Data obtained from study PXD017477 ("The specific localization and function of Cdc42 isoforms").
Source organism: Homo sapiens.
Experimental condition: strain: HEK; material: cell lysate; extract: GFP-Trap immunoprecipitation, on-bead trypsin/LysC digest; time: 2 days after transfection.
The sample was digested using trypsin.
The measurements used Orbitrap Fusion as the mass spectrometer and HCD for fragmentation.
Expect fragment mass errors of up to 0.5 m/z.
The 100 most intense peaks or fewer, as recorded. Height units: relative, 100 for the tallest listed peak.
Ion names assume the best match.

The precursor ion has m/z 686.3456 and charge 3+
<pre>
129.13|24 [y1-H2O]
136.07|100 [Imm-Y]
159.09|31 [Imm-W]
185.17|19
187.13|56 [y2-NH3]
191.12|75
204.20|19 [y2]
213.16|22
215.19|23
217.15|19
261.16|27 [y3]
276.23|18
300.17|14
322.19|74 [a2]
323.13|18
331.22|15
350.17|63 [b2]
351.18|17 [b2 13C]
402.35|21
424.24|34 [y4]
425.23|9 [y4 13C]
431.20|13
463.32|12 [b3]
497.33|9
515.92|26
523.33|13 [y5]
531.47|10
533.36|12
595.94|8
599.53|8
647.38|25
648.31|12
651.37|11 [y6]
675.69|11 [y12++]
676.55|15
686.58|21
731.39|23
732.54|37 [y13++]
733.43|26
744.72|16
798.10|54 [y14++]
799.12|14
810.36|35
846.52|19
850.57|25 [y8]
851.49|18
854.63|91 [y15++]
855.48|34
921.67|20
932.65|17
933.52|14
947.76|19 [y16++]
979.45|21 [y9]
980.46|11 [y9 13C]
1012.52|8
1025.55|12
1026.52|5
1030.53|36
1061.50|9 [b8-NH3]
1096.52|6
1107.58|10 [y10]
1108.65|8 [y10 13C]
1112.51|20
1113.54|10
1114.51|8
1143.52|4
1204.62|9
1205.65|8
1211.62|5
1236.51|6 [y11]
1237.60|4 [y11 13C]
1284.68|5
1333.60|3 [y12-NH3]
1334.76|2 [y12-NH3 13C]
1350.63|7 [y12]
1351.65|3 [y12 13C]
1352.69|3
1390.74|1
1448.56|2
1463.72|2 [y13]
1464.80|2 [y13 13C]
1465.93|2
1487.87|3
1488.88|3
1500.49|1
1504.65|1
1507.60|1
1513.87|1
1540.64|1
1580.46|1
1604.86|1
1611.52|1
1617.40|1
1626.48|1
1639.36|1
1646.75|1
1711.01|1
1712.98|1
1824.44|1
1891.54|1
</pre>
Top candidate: YWLMLNEKEAQQVYGGK (high)
Mods: none | Theoretical neutral mass: 2056.0088 Da | Mass error: +3.0 ppm | Matched intensity: 51% | Precursor neutral mass: 2056.015 Da